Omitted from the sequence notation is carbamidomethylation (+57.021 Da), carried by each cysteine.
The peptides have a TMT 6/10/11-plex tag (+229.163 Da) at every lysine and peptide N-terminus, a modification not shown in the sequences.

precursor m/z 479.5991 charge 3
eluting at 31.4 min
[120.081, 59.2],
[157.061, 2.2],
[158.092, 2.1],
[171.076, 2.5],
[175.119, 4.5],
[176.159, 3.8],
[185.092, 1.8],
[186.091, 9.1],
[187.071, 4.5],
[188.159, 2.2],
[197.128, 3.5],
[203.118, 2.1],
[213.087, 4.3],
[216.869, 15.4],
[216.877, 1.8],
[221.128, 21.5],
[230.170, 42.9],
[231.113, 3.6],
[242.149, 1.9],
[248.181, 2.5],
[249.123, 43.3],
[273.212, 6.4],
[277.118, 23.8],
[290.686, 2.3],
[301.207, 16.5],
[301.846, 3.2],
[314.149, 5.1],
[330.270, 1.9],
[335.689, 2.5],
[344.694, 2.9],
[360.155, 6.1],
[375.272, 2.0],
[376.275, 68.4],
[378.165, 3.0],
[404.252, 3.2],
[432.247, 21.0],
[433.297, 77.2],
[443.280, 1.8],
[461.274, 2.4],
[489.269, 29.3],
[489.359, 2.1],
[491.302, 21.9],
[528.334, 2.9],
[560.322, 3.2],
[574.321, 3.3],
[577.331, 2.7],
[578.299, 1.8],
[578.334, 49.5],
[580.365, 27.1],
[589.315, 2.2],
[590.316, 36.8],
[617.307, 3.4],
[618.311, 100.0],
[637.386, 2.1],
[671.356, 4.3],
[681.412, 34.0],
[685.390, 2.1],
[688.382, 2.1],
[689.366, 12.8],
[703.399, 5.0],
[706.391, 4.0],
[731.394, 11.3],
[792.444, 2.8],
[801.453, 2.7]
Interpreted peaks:
376.275 y1 +K
491.302 y2 +D
578.334 y3 +S
706.391 y4 +Q
301.207 b1 +A
432.247 b2 +M
489.269 b3 +G
618.311 b4 +E
731.394 b5 +L
560.322 y3-H2O
688.382 y4-H2O
689.366 y4-NH3
344.694 y4-H2O²⁺
273.212 a1
404.252 a2
461.274 a3
590.316 a4
703.399 a5
187.071 internal-GE
242.149 internal-LQ
230.170 tag ion
Hits: {"AMGELQSDK": "99%"}
Modified residues: only the fixed ones
Elemental formula: C55[13C]8H107N13[15N]2O20S
Precursor error: +0.6 ppm
Matched intensity: 52%
Cleavages seen: 8 of 8
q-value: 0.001
From protein: Hemocyanin type 2 (A0A7R6MNQ8)
Precursor neutral mass: 1435.775 Da
Residues whose order the peaks leave open: none

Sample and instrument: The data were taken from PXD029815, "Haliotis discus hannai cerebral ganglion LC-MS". Biological source: Haliotis discus hannai. Conditions of this sample: run type: fraction series; material: cerebral ganglion; time of day: 00:00 (group D) and 12:00 (group L) mixed in TMT set. Digest: trypsin. Measured on LTQ FT (HCD).